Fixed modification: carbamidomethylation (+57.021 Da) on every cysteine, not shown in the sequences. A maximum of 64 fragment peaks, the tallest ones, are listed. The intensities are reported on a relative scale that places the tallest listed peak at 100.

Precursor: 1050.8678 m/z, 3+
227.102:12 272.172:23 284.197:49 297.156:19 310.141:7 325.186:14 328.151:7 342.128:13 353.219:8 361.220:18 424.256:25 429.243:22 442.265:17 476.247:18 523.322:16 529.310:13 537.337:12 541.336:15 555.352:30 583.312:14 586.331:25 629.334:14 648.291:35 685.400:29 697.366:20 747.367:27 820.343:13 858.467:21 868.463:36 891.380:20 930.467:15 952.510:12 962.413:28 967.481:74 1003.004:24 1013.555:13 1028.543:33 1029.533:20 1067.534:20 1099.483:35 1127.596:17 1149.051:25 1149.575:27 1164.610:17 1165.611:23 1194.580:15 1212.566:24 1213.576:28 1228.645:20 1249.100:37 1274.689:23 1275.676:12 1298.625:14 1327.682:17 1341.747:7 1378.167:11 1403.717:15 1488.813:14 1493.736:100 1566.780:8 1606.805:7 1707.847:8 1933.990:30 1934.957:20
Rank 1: LVALSAVAEYEAPETLPALLHAAGDGDDSVR, probability 99%
PTMs: none
Calculated mass: 3149.5881 Da
Precursor mass error: -2.1 ppm
Intensity explained: 51%
Bonds covered: 19 of 30
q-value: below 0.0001
Protein match: PBS lyase HEAT-like repeat protein (MXAN_6961, Q1CWZ7)
Organism: Myxococcus xanthus
Order not shown by the fragments: L1-A3, L4-A6, P13-E14, P17-L19, G24-D25, G26-D27, S29-R31
Peak labels:
227.10,int(PE)
284.20,b3
310.14,int(PET-H2O)
328.15,int(PET)
361.22,y3
476.25,y4
537.34,b6-H2O
555.35,b6
648.29,y6
747.37,y15++
820.34,y8
891.38,y9
962.41,y10
967.48,y19++
1003.00,y20++
1067.53,y21++
1099.48,y11
1149.05,y22++
1212.57,y12
1213.58,y23++
1249.10,y24++
1298.63,y25++
1493.74,y15
1606.81,y16
1707.85,y17
1933.99,y19

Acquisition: Derived from Myxococcus xanthus DK 1622. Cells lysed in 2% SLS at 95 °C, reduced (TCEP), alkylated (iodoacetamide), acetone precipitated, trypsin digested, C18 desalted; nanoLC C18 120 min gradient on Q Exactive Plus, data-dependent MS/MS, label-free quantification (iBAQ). Experimental condition: strain: DK1622 derivative. Proteins were proteolysed with trypsin.